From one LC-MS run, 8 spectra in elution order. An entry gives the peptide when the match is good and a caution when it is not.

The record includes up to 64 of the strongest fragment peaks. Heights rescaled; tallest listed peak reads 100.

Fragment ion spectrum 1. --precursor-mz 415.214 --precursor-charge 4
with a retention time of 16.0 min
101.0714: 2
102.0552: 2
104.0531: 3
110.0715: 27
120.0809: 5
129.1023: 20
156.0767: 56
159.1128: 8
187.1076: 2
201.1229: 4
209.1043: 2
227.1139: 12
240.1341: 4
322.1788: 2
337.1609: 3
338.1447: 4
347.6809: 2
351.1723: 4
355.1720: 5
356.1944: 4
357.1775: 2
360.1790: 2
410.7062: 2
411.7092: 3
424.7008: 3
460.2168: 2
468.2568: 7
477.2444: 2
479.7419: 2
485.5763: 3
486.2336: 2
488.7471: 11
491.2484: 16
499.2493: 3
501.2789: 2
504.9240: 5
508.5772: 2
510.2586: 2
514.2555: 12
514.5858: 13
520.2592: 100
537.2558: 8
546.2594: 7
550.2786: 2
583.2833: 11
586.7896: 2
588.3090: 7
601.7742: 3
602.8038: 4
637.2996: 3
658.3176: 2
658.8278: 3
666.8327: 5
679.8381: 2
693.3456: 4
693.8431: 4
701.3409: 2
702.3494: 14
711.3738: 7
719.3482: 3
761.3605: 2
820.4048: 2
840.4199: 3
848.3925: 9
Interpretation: VSSREKMEKDIQAH
Probability correct: 99%
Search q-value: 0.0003
Annotation: {"immonium Q": 101.0714, "immonium E": 102.0552, "immonium M": 104.0531, "immonium H": 110.0715, "y1": 156.0767, "a2": 159.1128, "b2": 187.1076, "y2-18": 209.1043, "y2": 227.1139, "y3-18": 337.1609, "y3-17": 338.1447, "y6-17(2+)": 347.6809, "y3": 355.1720, "y6(2+)": 356.1944, "int DIQ": 357.1775, "p-18(4+)": 410.7062, "y7-18(2+)": 411.7092, "int SSRE": 460.2168, "y4": 468.2568, "y8(2+)": 486.2336, "y12(3+)": 491.2484, "int SREK": 501.2789, "y13(3+)": 520.2592, "y9(2+)": 550.2786, "y5": 583.2833, "b10-18(2+)": 586.7896, "y6": 711.3738, "y7": 840.4199}

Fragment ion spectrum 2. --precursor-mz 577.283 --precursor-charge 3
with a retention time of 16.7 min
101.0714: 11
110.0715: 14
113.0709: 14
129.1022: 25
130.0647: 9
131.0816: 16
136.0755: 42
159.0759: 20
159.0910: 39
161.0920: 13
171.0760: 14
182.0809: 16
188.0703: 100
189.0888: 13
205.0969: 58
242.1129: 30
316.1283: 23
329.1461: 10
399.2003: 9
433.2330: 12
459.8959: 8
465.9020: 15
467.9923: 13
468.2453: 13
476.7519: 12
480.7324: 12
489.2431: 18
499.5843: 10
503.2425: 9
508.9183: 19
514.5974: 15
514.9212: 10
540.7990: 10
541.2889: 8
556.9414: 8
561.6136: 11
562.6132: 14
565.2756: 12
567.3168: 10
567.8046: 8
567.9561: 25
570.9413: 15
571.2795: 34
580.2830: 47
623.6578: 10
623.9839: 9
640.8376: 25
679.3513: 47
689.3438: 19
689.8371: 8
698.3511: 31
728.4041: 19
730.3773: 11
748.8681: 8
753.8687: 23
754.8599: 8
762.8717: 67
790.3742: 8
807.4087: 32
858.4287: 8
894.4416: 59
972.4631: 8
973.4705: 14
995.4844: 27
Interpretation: RTKVQDHSKAEDEW at M+1
Probability correct: 99%
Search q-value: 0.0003
Annotation: {"immonium Q": 101.0714, "immonium H": 110.0715, "immonium W": 159.0910, "y1": 205.0969, "y2-18": 316.1283, "b7(2+)": 433.2330, "b8(2+)": 476.7519, "b9(2+)": 540.7990, "b10-18(2+)": 567.3168, "b10-17(2+)": 567.8046, "p-18(3+)": 570.9413, "p-18(3+) M+1": 571.2795, "b11(2+)": 640.8376, "b12-18(2+)": 689.3438, "b12-17(2+)": 689.8371, "b12(2+)": 698.3511, "b6": 728.4041, "b13-18(2+)": 753.8687, "b13(2+)": 762.8717}

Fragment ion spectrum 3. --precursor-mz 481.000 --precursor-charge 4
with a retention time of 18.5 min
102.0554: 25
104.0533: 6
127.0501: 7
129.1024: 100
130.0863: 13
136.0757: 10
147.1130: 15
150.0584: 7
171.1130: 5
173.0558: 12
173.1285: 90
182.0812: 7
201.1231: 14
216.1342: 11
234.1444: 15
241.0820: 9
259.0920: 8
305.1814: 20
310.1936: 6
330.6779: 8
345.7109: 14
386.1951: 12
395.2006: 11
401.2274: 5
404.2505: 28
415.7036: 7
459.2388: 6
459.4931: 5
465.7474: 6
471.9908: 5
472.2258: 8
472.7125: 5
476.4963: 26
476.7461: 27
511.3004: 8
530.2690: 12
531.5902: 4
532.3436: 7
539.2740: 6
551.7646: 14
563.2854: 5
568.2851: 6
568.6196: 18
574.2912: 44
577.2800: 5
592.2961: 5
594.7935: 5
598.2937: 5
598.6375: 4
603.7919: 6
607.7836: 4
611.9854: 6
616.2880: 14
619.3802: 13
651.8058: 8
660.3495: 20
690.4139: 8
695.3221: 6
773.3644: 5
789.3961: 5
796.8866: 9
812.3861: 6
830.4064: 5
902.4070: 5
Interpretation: SLKKEEEEEEASKVASK
Probability correct: 99%
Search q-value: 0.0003
Annotation: {"immonium E": 102.0554, "y1-18": 129.1024, "y1-17": 130.0863, "y1": 147.1130, "int VA": 171.1130, "a2": 173.1285, "b2": 201.1231, "y2-18": 216.1342, "y2": 234.1444, "int EE-18": 241.0820, "int EE": 259.0920, "y3": 305.1814, "y6(2+)": 310.1936, "y7(2+)": 345.7109, "y8-18(2+)": 401.2274, "y4": 404.2505, "y16(4+)": 459.2388, "y16(4+) M+1": 459.4931, "y9-18(2+)": 465.7474, "p-18(4+)": 476.4963, "p-17(4+)": 476.7461, "y10-18(2+)": 530.2690, "y14(3+)": 531.5902, "y5": 532.3436, "y10(2+)": 539.2740, "b9(2+)": 551.7646, "b15(3+)": 563.2854, "y15(3+)": 574.2912, "b16(3+)": 592.2961, "y11-18(2+)": 594.7935, "y11(2+)": 603.7919, "y16(3+)": 611.9854, "b10(2+)": 616.2880, "y6": 619.3802, "b11(2+)": 651.8058, "y7": 690.4139, "b12(2+)": 695.3221, "y14(2+)": 796.8866}

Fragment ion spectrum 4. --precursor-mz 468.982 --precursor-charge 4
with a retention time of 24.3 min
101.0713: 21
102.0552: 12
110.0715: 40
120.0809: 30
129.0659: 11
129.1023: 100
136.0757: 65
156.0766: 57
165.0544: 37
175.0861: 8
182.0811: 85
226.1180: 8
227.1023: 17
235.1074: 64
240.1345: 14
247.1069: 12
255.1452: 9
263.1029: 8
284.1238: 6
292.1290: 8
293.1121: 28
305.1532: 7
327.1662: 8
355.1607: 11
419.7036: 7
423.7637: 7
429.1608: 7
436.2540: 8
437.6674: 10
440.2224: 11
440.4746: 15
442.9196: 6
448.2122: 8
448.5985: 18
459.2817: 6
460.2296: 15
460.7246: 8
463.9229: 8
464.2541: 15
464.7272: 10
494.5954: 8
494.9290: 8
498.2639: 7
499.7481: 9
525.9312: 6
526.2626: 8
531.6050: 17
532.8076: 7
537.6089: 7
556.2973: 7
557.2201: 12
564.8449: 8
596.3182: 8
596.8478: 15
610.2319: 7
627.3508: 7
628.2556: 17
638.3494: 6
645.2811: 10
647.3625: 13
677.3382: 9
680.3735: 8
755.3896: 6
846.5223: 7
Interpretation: DFEKNQLKEDQDKVH
Probability correct: 98%
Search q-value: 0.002
Annotation: {"immonium Q": 101.0713, "immonium E": 102.0552, "immonium H": 110.0715, "immonium F": 120.0809, "y1": 156.0766, "a2": 235.1074, "y2": 255.1452, "b2": 263.1029, "y5-17(2+)": 305.1532, "y14(4+)": 440.2224, "y14(4+) M+1": 440.4746, "p-17(4+)": 464.7272, "y12(3+)": 494.5954, "y12(3+) M+1": 494.9290, "y4": 498.2639, "y8(2+)": 499.7481, "y13(3+)": 537.6089, "y11(2+)": 677.3382}

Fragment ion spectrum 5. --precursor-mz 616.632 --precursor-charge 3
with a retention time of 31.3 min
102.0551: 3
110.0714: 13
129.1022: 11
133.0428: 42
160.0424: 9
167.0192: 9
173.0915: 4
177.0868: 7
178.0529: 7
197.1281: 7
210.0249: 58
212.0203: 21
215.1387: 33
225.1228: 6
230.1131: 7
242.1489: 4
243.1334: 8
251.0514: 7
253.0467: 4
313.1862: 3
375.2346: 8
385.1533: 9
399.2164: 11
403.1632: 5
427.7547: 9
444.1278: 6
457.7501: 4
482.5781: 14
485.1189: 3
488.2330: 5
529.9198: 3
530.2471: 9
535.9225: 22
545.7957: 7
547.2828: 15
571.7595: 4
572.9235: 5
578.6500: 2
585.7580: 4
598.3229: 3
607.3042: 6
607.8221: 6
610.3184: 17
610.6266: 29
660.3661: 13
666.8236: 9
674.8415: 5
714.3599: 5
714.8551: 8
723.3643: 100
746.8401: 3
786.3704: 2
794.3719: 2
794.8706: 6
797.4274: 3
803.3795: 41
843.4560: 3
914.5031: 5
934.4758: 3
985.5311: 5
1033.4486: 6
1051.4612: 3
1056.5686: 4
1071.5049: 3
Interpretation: ELC[Carbamidomethyl]PEERHHIGDRSL
Probability correct: 99%
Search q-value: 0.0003
Annotation: {"a1": 102.0551, "immonium H": 110.0714, "immonium C(cam)": 133.0428, "a2": 215.1387, "b2-18": 225.1228, "b2": 243.1334, "y3": 375.2346, "b3-18": 385.1533, "y7(2+)": 399.2164, "b3": 403.1632, "y12(3+)": 482.5781, "y13(3+)": 535.9225, "y9(2+)": 545.7957, "y5": 547.2828, "b9-18(2+)": 585.7580, "y10(2+)": 610.3184, "p-18(3+)": 610.6266, "y6": 660.3661, "y11(2+)": 674.8415, "y12-18(2+)": 714.3599, "y12-17(2+)": 714.8551, "y12(2+)": 723.3643, "y13-18(2+)": 794.3719, "y13-17(2+)": 794.8706, "y7": 797.4274, "y13(2+)": 803.3795, "y8": 934.4758, "b8-18": 1033.4486, "b8": 1051.4612}

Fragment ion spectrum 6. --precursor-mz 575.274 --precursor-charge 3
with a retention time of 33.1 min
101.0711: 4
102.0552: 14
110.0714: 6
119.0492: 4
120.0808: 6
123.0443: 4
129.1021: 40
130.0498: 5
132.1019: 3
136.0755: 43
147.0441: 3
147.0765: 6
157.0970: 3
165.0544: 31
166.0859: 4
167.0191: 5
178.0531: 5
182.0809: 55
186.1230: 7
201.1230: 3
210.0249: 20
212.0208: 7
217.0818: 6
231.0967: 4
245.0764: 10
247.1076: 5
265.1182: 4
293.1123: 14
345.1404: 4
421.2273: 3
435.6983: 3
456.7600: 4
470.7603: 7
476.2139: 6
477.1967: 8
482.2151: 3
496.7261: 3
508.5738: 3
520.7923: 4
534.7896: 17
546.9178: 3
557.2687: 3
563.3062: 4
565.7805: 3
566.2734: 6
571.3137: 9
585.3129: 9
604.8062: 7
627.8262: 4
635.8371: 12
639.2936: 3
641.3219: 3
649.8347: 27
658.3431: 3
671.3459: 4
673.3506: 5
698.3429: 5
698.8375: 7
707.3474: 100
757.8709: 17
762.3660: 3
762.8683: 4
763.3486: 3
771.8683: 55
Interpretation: RTQRPAMVQTEDEY
Probability correct: 99%
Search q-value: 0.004
Annotation: {"immonium Q": 101.0711, "immonium E": 102.0552, "immonium Y": 136.0755, "y1": 182.0809, "int ED-28": 217.0818, "int TE": 231.0967, "int ED": 245.0764, "y2-18": 293.1123, "b7(2+)": 421.2273, "b8(2+)": 470.7603, "b9(2+)": 534.7896, "b10(2+)": 585.3129, "b11-17(2+)": 641.3219, "b11(2+)": 649.8347, "b12-18(2+)": 698.3429, "b12-17(2+)": 698.8375, "b12(2+)": 707.3474, "b13-18(2+)": 762.8683, "b13-17(2+)": 763.3486, "b13(2+)": 771.8683}

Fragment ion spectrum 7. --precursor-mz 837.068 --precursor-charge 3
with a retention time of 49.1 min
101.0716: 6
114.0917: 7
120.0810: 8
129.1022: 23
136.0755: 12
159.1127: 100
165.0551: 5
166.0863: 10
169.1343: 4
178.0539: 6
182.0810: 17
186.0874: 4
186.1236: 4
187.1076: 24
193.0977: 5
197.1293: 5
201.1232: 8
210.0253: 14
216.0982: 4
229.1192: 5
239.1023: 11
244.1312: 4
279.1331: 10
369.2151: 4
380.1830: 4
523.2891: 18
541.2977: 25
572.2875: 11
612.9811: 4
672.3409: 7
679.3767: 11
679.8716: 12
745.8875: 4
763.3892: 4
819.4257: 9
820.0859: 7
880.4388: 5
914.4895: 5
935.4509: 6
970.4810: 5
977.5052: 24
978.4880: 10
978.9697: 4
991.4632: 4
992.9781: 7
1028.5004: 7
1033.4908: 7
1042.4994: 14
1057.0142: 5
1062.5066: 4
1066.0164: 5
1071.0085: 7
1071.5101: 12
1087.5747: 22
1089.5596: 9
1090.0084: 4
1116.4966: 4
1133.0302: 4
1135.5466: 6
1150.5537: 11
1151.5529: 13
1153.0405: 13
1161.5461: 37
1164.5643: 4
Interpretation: SVGSDDELGPIRKKEEDQASQGY at M+1
Probability correct: 60%
Annotation: {"immonium Q": 101.0716, "immonium Y": 136.0755, "a2": 159.1127, "y1": 182.0810, "b2": 187.1076, "y2": 239.1023, "b3": 244.1312, "b20-18(2+)": 1062.5066, "b20(2+)": 1071.5101, "y20(2+)": 1133.0302, "b21(2+)": 1135.5466, "y21-17(2+)": 1153.0405, "y21(2+)": 1161.5461}

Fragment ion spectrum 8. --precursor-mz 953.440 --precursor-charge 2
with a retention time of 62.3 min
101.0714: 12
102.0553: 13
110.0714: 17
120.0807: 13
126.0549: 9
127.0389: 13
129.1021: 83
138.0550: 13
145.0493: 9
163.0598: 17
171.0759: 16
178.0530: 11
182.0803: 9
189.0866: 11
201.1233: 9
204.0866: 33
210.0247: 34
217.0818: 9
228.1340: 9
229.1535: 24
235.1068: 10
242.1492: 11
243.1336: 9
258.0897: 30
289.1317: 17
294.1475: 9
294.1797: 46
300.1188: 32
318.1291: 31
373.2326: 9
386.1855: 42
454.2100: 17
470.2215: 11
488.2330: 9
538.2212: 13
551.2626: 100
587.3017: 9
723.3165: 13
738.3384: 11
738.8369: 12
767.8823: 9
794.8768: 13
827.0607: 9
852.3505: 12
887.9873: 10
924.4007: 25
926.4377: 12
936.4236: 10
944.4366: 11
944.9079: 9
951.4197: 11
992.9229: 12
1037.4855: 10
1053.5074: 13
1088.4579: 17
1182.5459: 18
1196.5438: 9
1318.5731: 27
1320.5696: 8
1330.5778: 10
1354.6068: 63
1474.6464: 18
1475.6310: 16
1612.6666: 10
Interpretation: TSELGVTEHVEGDPC[Carbamidomethyl]KF at M+1
Probability correct: 99%
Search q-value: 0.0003
Annotation: {"immonium E": 102.0553, "immonium H": 110.0714, "immonium F": 120.0807, "b2-18": 171.0759, "b2": 189.0866, "int VT": 201.1233, "int SE": 217.0818, "int EL": 243.1336, "int PC[Carbamidomethyl]": 258.0897, "int C[Carbamidomethyl]K": 289.1317, "y2": 294.1797, "b3-18": 300.1188, "b3": 318.1291, "int PC[Carbamidomethyl]K": 386.1855, "y3": 454.2100, "b5-18": 470.2215, "b5": 488.2330, "y4": 551.2626, "b6": 587.3017, "y6": 723.3165, "y7": 852.3505, "y8": 951.4197, "b10": 1053.5074, "b11": 1182.5459, "y11": 1318.5731, "b13": 1354.6068, "y13": 1474.6464}

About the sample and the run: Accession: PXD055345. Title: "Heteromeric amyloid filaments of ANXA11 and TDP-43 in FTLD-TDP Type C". Sample from Homo sapiens. Sarkosyl-insoluble filaments were extracted from cortex of individuals with FTLD-TDP Type C and analysed by chymotryptic peptide mass spectrometry. The aim was to identify the proteins that make up the filaments, including ANXA11 together with TDP-43. Runs are STAGE-tip peptide fractions from two individuals. Experimental condition: material: prefrontal cortex, sarkosyl-insoluble filament extract; clinical group: FTLD-TDP type C; extract: sarkosyl-insoluble, chymotrypsin digest; fraction: 1. The enzyme used for digestion was chymotrypsin. How were the spectra acquired? On Q Exactive Plus, using HCD.